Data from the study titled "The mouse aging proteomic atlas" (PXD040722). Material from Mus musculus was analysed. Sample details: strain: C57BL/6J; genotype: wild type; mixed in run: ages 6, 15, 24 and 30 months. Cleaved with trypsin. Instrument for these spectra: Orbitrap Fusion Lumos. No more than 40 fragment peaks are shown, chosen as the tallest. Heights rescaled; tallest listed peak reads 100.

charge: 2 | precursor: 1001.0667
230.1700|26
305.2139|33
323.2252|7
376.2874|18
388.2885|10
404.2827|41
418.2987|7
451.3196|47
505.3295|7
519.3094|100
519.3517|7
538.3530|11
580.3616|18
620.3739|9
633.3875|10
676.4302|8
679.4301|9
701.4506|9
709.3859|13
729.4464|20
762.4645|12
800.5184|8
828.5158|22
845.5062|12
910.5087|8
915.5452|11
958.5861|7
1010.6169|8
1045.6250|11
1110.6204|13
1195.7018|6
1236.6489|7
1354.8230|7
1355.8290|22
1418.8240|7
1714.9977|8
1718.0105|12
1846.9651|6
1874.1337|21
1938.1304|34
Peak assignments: b2 at 519.3094, y1 at 451.3196, b1 at 404.2827, cleaved tag at 305.2139, b5 at 828.5158, b4 at 729.4464, a1 at 376.2874, y2 at 580.3616, y4-CH4SO at 762.4645, b6 at 915.5452, y3 at 679.4301, a4 at 701.4506, a5 at 800.5184, b7-H2O at 1010.6169, y10-CH4SO at 1418.8240
Ranking: {"[TMTpro]-VDPLVSLM[Oxidation]M[Oxidation]VEK[TMTpro]": "99%"}
Chemical formula: C76[13C]14H155N15[15N]4O26S2; Theoretical neutral mass: 2000.1183 Da; Error: +0.3 ppm; From protein: 26S proteasome regulatory subunit 8 (Psmc5, P62196); Location: 131-142; Species: Mus musculus; Observed mass: 2000.119 Da